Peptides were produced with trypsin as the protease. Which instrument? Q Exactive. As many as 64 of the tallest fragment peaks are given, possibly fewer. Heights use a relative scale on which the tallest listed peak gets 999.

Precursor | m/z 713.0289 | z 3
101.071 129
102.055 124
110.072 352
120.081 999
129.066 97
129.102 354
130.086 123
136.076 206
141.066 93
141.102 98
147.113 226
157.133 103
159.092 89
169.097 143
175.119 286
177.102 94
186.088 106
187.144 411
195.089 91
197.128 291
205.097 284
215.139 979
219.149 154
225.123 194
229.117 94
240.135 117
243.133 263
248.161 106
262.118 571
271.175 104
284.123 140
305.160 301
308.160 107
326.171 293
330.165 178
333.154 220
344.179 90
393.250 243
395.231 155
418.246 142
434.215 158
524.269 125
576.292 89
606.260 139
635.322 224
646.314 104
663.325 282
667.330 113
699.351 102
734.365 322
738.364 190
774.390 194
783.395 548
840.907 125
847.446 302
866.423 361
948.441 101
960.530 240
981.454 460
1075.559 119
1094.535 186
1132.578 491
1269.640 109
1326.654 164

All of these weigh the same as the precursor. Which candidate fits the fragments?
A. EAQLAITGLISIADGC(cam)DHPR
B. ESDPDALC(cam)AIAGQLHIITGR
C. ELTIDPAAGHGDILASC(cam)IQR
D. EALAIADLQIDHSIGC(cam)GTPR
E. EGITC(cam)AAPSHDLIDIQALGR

C. Counting the matched b and y ions gives 1 for A, 1 for B, 16 for C, 1 for D and 1 for E.

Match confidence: 99%
Explained peaks:
ion	m/z
y1	175.119
y4	576.292
y5	663.325
y6	734.365
y7	847.446
y8	960.530
y9	1075.559
y10	1132.578
y11	1269.640
y11++	635.322
y12	1326.654
y13++	699.351
y15++	783.395
y16++	840.907
b2	243.133
b3	344.179
y15-H2O++	774.390
b2-H2O	225.123
b3-H2O	326.171
a1	102.055
a2	215.139
AG internal	129.066
PA-CO internal	141.102
PA internal	169.097
GH internal	195.089
ID internal	229.117
PAA internal	240.135
DPA internal	284.123
TID internal	330.165
PAAGH internal	434.215
imm Q	101.071
imm H	110.072